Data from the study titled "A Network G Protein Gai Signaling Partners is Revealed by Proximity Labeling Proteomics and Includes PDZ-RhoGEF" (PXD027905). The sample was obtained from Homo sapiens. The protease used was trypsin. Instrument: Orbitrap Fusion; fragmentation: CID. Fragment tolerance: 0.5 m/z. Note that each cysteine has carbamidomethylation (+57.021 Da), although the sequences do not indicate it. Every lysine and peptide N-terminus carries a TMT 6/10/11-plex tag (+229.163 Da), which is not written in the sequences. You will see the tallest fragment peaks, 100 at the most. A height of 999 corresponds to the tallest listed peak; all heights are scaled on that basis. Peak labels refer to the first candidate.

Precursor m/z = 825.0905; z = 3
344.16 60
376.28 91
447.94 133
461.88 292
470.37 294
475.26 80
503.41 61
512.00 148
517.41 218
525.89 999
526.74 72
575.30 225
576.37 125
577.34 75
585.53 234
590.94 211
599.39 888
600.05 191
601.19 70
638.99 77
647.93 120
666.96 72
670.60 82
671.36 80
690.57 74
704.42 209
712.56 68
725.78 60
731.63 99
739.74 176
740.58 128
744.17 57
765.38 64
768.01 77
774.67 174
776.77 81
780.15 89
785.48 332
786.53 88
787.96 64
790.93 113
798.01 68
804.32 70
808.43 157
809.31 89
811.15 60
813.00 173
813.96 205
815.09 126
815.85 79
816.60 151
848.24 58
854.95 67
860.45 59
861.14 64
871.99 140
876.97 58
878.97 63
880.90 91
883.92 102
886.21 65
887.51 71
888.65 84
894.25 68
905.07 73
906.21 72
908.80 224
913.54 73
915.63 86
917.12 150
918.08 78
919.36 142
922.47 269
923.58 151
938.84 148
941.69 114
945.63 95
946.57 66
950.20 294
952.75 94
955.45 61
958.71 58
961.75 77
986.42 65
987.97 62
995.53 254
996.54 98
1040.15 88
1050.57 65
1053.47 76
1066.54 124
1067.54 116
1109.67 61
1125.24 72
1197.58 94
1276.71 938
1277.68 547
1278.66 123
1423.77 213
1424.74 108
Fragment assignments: 575.30 -> y5, 995.53 -> y9, 1066.54 -> y10 +A, 1276.71 -> y12 +PL, 638.99 -> y12^2, 1423.77 -> y13 +F, 712.56 -> y13^2, 776.77 -> y14^2 +Q, 344.16 -> b1 +N, 475.26 -> b2 +M, 785.48 -> b5 +PVN, 922.47 -> b6 +H, 461.88 -> b6^2, 1050.57 -> b7 +Q, 525.89 -> b7^2, 1197.58 -> b8 +F, 599.39 -> b8^2, 647.93 -> b9^2 +P, 704.42 -> b10^2 +L, 950.20 -> b15^2, 774.67 -> b12-H2O^2, 786.53 -> b5 13C, 923.58 -> b6 13C, 996.54 -> y9 13C, 1277.68 -> y12 13C, 1424.74 -> y13 13C
Hits:
- NMPVNHQFPLASSMDLLSSR: high
Modified residues: only the fixed ones
Elemental formula: C104[13C]4H174N29[15N]O32S2
Theoretical neutral mass: 2472.2456 Da
Cleavages seen: 10 of 19
Protein match: Breast cancer anti-estrogen resistance protein 3 (BCAR3, O75815)
Position in protein: 12-31
Order not shown by the fragments: P3-N5, S12-D15, L16-R20